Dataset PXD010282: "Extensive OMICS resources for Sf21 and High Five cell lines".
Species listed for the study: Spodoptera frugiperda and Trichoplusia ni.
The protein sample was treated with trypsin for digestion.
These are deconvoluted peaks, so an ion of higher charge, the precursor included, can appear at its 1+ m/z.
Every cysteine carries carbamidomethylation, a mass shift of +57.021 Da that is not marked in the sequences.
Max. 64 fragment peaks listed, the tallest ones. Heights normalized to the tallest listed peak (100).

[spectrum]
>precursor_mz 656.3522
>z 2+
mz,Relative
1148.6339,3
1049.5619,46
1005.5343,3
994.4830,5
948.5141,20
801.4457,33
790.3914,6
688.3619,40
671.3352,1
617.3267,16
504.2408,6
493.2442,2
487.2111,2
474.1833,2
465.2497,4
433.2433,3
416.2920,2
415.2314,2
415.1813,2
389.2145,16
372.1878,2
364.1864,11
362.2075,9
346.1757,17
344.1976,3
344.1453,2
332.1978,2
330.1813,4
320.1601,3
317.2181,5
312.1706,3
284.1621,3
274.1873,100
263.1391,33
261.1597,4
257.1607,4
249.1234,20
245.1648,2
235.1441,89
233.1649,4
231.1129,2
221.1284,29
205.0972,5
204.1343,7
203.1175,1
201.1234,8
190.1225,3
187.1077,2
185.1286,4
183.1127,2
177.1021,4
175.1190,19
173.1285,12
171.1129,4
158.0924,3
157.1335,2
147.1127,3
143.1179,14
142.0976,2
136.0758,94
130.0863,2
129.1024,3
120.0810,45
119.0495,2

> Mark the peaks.
175.1190,y1 +R
274.1873,y2 +V
389.2145,y3 +D
504.2408,y4 +D
617.3267,y5 +L
688.3619,y6 +A
801.4457,y7 +L
948.5141,y8 +F
1049.5619,y9 +T
1148.6339,y10 +V
263.1391,b2 +YV
364.1864,b3 +T
158.0924,y1-NH3
257.1607,y2-NH3
372.1878,y3-NH3
487.2111,y4-NH3
671.3352,y6-NH3
346.1757,b3-H2O
493.2442,b4-H2O
235.1441,a2
157.1335,internal LA-CO
173.1285,internal VT-CO
183.1127,internal VT-H2O
185.1286,internal LA
201.1234,internal VT
221.1284,internal TF-CO
231.1129,internal TF-H2O
233.1649,internal FL-CO
249.1234,internal TF
261.1597,internal FL
332.1978,internal FLA
344.1453,internal LDD
344.1976,internal TFL-H2O
362.2075,internal TFL
415.1813,internal ALDD
433.2433,internal TFLA
120.0810,imm(F)
136.0758,imm(Y)

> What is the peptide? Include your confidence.
YVTFLALDDVR, probability 99%